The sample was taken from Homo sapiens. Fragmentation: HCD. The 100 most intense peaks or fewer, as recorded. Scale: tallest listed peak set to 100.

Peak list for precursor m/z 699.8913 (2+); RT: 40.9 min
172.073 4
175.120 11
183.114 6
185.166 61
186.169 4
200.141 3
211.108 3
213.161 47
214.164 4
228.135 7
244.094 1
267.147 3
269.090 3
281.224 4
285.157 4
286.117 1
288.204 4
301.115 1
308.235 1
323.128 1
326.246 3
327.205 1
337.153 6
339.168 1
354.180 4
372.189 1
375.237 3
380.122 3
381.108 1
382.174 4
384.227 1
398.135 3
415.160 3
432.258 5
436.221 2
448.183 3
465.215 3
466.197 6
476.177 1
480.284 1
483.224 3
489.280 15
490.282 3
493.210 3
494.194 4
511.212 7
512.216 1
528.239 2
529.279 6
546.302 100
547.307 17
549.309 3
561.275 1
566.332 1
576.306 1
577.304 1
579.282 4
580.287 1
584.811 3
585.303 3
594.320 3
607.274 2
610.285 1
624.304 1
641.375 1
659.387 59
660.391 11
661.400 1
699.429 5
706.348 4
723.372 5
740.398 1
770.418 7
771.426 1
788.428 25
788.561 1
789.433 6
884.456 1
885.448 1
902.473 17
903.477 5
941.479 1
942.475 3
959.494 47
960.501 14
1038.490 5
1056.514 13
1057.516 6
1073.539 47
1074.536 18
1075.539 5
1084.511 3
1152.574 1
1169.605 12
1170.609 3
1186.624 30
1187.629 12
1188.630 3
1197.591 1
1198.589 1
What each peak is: internal-NG = 172.073 | y1 = 175.120 | a2 = 185.166 | a2 M+1 = 186.169 | internal-LN-28 = 200.141 | b2 = 213.161 | b2 M+1 = 214.164 | internal-LN = 228.135 | internal-NE = 244.094 | internal-LNG = 285.157 | internal-NGN = 286.117 | y2 = 288.204 | internal-GNE = 301.115 | b3-18 = 308.235 | b3 = 326.246 | internal-VLN = 327.205 | y3 = 375.237 | internal-VLNG = 384.227 | internal-NGNE = 415.160 | y4 = 432.258 | b5-17 = 480.284 | y5 = 489.280 | y5 M+1 = 490.282 | y6-17 = 529.279 | y6 = 546.302 | y6 M+1 = 547.307 | y12-18^2 = 584.811 | y12-17^2 = 585.303 | y7-18 = 641.375 | y7 = 659.387 | y7 M+1 = 660.391 | y7 M+2 = 661.400 | b7-17 = 723.372 | b7 = 740.398 | y8-18 = 770.418 | y8-18 M+1 = 771.426 | y8 = 788.428 | y8 M+1 = 789.433 | y9-18 = 884.456 | y9-17 = 885.448 | y9 = 902.473 | y9 M+1 = 903.477 | y10-18 = 941.479 | y10-17 = 942.475 | y10 = 959.494 | y10 M+1 = 960.501 | y11-17 = 1056.514 | y11-17 M+1 = 1057.516 | y11 = 1073.539 | y11 M+1 = 1074.536 | y11 M+2 = 1075.539 | y12-17 = 1169.605 | y12-17 M+1 = 1170.609 | y12 = 1186.624 | y12 M+1 = 1187.629 | y12 M+2 = 1188.630
First choice: LVLNGNEIGGGSIR
Estimated confidence: almost certain
Mods: none
Chemical formula: C59H103N19O20
Calculated mass: 1397.7627 Da
Bonds covered: 12 of 13
Protein's organism: Homo sapiens
Neutral mass: 1397.768 Da
Order not shown by the fragments: L1-V2